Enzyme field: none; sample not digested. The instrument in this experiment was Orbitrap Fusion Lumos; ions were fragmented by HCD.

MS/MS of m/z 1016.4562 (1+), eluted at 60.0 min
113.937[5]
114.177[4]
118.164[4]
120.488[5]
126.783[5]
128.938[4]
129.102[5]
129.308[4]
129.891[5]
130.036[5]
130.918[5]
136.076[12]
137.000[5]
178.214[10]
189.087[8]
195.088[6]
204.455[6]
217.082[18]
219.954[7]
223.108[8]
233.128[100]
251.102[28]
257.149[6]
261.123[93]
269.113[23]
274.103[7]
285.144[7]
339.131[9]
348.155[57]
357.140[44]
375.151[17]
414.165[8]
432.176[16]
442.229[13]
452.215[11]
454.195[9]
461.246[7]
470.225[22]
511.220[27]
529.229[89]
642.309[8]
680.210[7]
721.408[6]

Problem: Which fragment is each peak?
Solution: immonium Y (136.076) | a2 (189.087) | b2 (217.082) | y2-H2O (251.102) | y2 (269.113) | b3 (274.103) | int(PYS) (348.155) | b4-H2O (357.140) | b4 (375.151) | y3-H2O (414.165) | y3 (432.176) | b5-H2O (470.225) | y4-H2O (511.220) | y4 (529.229) | y5 (642.309)

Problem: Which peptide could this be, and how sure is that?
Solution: SEGTLPYSY (prob. 99%)

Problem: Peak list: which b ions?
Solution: b2, b3 and b4.

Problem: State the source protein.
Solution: Protocadherin gamma-B1 (PCDHGB1, Q9Y5G3), residues 740 to 748; number of other genes with the same peptide: 3.

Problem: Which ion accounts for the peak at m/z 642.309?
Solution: The m/z 642.309 peak is y5, meaning the last 5 residues (LPYSY), charge 1+.

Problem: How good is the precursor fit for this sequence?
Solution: A theoretical m/z of 1016.4571 puts the error at -0.9 ppm.